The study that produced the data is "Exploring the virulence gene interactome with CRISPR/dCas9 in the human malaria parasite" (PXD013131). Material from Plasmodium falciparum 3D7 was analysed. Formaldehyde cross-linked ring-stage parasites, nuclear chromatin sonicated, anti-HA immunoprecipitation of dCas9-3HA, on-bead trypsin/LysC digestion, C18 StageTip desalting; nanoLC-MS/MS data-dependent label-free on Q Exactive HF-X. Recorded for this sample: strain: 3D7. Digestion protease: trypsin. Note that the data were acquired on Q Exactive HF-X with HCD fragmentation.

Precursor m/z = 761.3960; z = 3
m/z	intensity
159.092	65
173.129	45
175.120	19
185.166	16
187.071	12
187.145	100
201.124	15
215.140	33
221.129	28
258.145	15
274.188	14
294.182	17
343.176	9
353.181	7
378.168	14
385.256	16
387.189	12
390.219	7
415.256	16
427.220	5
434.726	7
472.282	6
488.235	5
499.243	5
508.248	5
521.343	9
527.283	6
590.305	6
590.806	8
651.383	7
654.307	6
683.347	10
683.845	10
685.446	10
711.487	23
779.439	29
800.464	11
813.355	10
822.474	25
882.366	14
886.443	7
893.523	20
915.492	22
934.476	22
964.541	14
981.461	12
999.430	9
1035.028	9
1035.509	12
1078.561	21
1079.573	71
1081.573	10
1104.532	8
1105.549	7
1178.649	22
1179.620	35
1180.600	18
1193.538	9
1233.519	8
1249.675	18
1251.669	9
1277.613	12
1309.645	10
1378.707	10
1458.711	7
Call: TLK[Lactyl]GETTTEAVDAATAEKVFK
Est. probability: 75%
Next best: none of these, 25%
What each peak is: y2 (294.18) | y4 (521.34) | y7 (822.47) | y8 (893.52) | y9 (964.54) | y10 (1079.57) | y11 (1178.65) | y12 (1249.68) | y13 (1378.71) | y18 2+ (934.48) | b2 (215.14) | b3 (415.26) | b4 (472.28) | b10 (1104.53) | b6-NH3 2+ (343.18) | b8-H2O (886.44) | b9-H2O 2+ (508.25) | a2 (187.15) | internal-K[Lactyl]GE (387.19) | internal-K[Lactyl]GET (488.24)